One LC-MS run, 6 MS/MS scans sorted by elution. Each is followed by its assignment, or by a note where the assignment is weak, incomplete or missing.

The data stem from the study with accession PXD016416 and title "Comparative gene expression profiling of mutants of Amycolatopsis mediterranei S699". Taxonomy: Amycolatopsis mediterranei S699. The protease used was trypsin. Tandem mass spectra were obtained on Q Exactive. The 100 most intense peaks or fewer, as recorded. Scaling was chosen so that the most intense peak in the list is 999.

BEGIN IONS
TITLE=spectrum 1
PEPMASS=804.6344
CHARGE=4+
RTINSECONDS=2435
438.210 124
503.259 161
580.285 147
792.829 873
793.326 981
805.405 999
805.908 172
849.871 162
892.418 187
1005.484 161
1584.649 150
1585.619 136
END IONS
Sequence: VNSHAAPSQLLTEAVIPGDHSNDNASEQGEK
Est. probability: 0.60
Neutral mass: 3214.508 Da
Peak assignments: y15²⁺ 13C at 793.326 | y15²⁺ at 792.829 | b9 at 892.418 | b10²⁺ at 503.259 | y15 at 1584.649 | b6 at 580.285 | b4 at 438.210

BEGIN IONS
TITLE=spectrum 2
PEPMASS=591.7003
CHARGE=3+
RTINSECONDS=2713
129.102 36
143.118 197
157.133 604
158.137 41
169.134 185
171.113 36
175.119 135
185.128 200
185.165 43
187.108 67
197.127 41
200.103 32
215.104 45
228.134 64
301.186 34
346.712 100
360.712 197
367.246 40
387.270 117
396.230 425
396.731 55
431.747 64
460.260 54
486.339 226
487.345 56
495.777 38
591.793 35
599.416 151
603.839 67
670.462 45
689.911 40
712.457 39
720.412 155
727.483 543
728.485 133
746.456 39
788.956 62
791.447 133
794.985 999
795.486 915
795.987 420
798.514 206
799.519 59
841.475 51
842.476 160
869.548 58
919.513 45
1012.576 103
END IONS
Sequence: ALPLRPAGQAAGALVLVR
Est. probability: 0.99
Formula: C80H141N25O20; Theoretical neutral mass: 1772.0785 Da; Precursor error: +0.3 ppm; Protein's organism: Amycolatopsis mediterranei; Neutral mass: 1772.079 Da
Peak assignments: y16²⁺ at 794.985 | y16²⁺ 13C at 795.486 | a2 at 157.133 | y7 at 727.483 | y16²⁺ 13C2 at 795.987 | y4 at 486.339 | y8 at 798.514 | b2 at 185.128 | y5 at 599.416 | y1 at 175.119 | y7 13C at 728.485 | y3 at 387.270 | y8 13C at 799.519 | y9 at 869.548 | y4 13C at 487.345 | y6 at 670.462 | a2 13C at 158.137 | int(PLR) at 367.246 | y14²⁺ at 689.911 | y15²⁺ at 746.456 | int(QA) at 200.103

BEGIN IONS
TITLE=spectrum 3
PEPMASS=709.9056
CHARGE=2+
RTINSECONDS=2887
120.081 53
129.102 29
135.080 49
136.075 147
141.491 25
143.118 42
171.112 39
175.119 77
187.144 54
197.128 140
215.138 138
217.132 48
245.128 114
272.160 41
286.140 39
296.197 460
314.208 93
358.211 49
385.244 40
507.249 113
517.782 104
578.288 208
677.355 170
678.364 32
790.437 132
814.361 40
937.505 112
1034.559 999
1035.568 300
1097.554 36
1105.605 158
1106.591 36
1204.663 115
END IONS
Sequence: LTVAPFLVAGTSSR
Est. probability: 0.99
Formula: C64H107N17O19; Theoretical neutral mass: 1417.7929 Da; Precursor error: +2.6 ppm; Protein's organism: Amycolatopsis mediterranei; Neutral mass: 1417.797 Da
Peak assignments: y10 at 1034.559 | b3-H2O at 296.197 | y10 13C at 1035.568 | y6 at 578.288 | y7 at 677.355 | y11 at 1105.605 | b2-H2O at 197.128 | b2 at 215.138 | y8 at 790.437 | y12 at 1204.663 | int(PF) at 245.128 | y5 at 507.249 | y9 at 937.505 | y10²⁺ at 517.782 | b3 at 314.208 | y1 at 175.119 | a2 at 187.144 | Imm-F at 120.081 | int(PFL) at 358.211 | int(PF-CO) at 217.132 | int(VA-CO) at 143.118 | int(TVA) at 272.160 | b4 at 385.244 | int(VA) at 171.112 | y7 13C at 678.364

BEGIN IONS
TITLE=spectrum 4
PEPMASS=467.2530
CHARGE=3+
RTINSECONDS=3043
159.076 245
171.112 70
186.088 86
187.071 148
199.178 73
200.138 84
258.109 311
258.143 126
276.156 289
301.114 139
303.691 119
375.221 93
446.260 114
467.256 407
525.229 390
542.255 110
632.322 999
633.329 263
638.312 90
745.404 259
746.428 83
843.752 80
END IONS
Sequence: DANIGALLGEAVEK
Est. probability: 0.99
Formula: C60H102N16O22; Theoretical neutral mass: 1398.7355 Da; Precursor error: +1.2 ppm; Protein's organism: Amycolatopsis mediterranei; Neutral mass: 1398.737 Da
Peak assignments: y6 at 632.322 | b6-NH3 at 525.229 | int(GEA) at 258.109 | y2 at 276.156 | y6 13C at 633.329 | y7 at 745.404 | a2 at 159.076 | b2 at 187.071 | b3 at 301.114 | y2-H2O at 258.143 | y4 at 446.260 | b6 at 542.255 | y3 at 375.221 | b7-NH3 at 638.312 | int(AN) at 186.088 | int(IG) at 171.112

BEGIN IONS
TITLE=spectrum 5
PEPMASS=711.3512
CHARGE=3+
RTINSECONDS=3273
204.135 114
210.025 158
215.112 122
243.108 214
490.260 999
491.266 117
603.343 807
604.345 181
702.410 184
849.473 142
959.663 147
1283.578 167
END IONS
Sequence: GGQADLAHQFEEFVLGTQGK
Est. probability: 0.90
Formula: C94H142N26O31; Theoretical neutral mass: 2131.0334 Da; Precursor error: -0.8 ppm; Protein's organism: Amycolatopsis mediterranei; Neutral mass: 2131.032 Da
Peak assignments: y5 at 490.260 | y6 at 603.343 | b3 at 243.108 | y7 at 702.410 | y6 13C at 604.345 | b12 at 1283.578 | y8 at 849.473 | a3 at 215.112 | y5 13C at 491.266 | y2 at 204.135

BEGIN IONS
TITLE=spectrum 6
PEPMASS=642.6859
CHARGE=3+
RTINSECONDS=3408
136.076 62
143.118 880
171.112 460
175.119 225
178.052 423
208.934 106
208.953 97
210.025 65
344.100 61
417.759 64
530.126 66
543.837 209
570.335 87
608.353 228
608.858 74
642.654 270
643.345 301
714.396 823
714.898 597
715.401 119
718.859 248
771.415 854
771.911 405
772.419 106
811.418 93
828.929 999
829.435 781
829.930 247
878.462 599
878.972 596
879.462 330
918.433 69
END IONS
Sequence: GIVDNPDEVRVELLTTR
Est. probability: 0.90
Formula: C82H140N24O29; Theoretical neutral mass: 1925.0218 Da; Precursor error: +7.3 ppm; Protein's organism: Amycolatopsis mediterranei; Neutral mass: 1925.036 Da
Peak assignments: y14²⁺ at 828.929 | a2 at 143.118 | y13²⁺ at 771.415 | y12²⁺ at 714.396 | y14²⁺ 13C at 829.435 | y15²⁺ at 878.462 | y12²⁺ 13C at 714.898 | y15²⁺ 13C at 878.972 | b2 at 171.112 | y13²⁺ 13C at 771.911 | y14²⁺ 13C2 at 829.930 | y10²⁺ at 608.353 | y1 at 175.119 | y9²⁺ at 543.837 | y12²⁺ 13C2 at 715.401 | y13²⁺ 13C2 at 772.419 | y10²⁺ 13C at 608.858